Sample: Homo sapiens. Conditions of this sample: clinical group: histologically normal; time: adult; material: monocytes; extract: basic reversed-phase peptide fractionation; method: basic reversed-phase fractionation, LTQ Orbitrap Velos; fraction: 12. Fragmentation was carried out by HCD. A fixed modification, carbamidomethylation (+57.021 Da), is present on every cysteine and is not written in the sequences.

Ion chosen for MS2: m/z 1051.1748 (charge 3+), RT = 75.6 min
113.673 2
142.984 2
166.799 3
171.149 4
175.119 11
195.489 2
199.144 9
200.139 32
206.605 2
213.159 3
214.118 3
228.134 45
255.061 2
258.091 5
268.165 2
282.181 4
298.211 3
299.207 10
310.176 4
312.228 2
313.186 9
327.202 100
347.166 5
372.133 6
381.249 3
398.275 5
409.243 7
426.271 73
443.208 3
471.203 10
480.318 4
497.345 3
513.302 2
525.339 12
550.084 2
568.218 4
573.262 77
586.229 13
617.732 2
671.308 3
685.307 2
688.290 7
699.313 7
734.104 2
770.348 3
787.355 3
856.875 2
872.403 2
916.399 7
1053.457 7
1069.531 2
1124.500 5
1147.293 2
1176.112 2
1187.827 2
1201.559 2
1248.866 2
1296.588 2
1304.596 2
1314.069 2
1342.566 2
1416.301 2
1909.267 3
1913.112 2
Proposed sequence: NLVVVPCNVDIATTEALSMAHEVDPEGDR, probable
PTMs: only the fixed ones
Molecular formula: C132H215N37O48S2
Share of listed intensity explained: 85%
Taxon: Homo sapiens
Identified fragments:
b3 327.202
y5 573.262
b4 426.271
b2 228.134
a2 200.139
PCNVD internal 586.229
b5 525.339
y1 175.119
a3 299.207
VPCN internal 471.203
VV internal 199.144
y8 916.399
b4-NH3 409.243
PCNVDI internal 699.313
y6 688.290
y9 1053.457
PCN internal 372.133
a4 398.275
y10 1124.500
y3 347.166
PC internal 258.091
b3-NH3 310.176
VV-CO internal 171.149
y7 787.355
VVV internal 298.211
a5 497.345
NV internal 214.118
LV internal 213.159
y12 1342.566
LVV internal 312.228